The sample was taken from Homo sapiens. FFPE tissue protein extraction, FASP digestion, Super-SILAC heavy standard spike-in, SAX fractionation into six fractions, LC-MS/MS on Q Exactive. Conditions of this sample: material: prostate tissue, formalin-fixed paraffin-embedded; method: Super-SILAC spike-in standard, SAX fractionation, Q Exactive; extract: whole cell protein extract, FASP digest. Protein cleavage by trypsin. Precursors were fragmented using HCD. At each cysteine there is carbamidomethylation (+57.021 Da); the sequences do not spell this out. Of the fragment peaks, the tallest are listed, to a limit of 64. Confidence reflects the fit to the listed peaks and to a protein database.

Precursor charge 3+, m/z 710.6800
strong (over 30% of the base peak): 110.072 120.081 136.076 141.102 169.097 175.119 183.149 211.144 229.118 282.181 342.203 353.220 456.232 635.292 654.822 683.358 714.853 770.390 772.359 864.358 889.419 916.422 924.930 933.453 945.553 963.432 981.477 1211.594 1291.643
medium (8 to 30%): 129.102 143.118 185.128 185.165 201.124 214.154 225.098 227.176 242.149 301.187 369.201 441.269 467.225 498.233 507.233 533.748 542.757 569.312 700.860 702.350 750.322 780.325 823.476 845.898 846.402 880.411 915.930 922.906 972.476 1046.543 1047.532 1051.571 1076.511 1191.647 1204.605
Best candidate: APLASFN[+0.9840]HSSALYSNLSGHR (0.99)
PTMs: deamidation on N7; Formula: C93H140N28O30; Monoisotopic mass: 2129.0290 Da; Precursor mass error: -5.1 ppm; Backbone bonds with an ion: 17 of 19; Neutral mass: 2129.018 Da
Assigned peaks: 175.119 [y(1)]; 369.201 [y(3)]; 456.232 [y(4)]; 569.312 [y(5)]; 683.358 [y(6)]; 770.390 [y(7)]; 933.453 [y(8)]; 467.225 [y(8)^2+]; 1046.543 [y(9)]; 1204.605 [y(11)]; 1291.643 [y(12)]; 714.853 [y(13)^2+]; 772.359 [y(14)^2+]; 845.898 [y(15)^2+]; 889.419 [y(16)^2+]; 924.930 [y(17)^2+]; 981.477 [y(18)^2+]; 169.097 [b(2)]; 282.181 [b(3)]; 353.220 [b(4)]; 702.350 [b(7)]; 507.233 [b(10)^2+]; 542.757 [b(11)^2+]; 916.422 [y(8)-17]; 880.411 [y(16)-18^2+]; 915.930 [y(17)-18^2+]; 972.476 [y(18)-18^2+]; 498.233 [b(10)-18^2+]; 533.748 [b(11)-18^2+]; 141.102 [a(2)]; 183.149 [internal-PL-28]; 185.128 [internal-LA]; 201.124 [internal-LS]; 211.144 [internal-PL]; 225.098 [internal-HS]; 110.072 [immonium H]; 120.081 [immonium F]; 136.076 [immonium Y]; 846.402 [y(15)^2+ iso1]